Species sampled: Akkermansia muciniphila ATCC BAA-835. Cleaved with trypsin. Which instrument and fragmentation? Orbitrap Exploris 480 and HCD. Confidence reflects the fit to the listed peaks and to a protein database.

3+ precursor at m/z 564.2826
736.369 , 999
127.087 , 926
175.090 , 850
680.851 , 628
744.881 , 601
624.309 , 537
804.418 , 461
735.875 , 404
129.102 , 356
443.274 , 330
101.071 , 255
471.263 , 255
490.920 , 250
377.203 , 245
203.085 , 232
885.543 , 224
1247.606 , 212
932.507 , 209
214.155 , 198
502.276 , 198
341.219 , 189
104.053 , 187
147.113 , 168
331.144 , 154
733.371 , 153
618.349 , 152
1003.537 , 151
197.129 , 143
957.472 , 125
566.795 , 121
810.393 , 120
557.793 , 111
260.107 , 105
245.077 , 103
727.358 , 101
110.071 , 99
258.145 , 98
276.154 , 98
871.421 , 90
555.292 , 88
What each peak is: immonium Q = 101.071, immonium M = 104.053, y_1-H2O = 129.102, y_1 = 147.113, a_2 = 175.090, b_2 = 203.085, int(DE) = 245.077, y_2-H2O = 258.145, int(MQ) = 260.107, y_2 = 276.154, b_3 = 331.144, y_3 = 377.203, y_9 2+ = 502.276, y_10-H2O 2+ = 557.793, y_10 2+ = 566.795, y_5 = 618.349, y_11 2+ = 624.309, y_12 2+ = 680.851, y_6 = 733.371, y_13-H2O 2+ = 735.875, y_13-NH3 2+ = 736.369, y_13 2+ = 744.881, y_7 = 804.418, y_14 2+ = 810.393, y_8 = 932.507, y_9 = 1003.537, y_11 = 1247.606
Sequence: AMQIDEAKADQITEK, probability 0.99
Mods: none; Chemical formula: C70H119N19O27S; Error: +1.0 ppm; Backbone bonds with an ion: 13 of 14; Taxon: Akkermansia muciniphila; Neutral mass: 1689.826 Da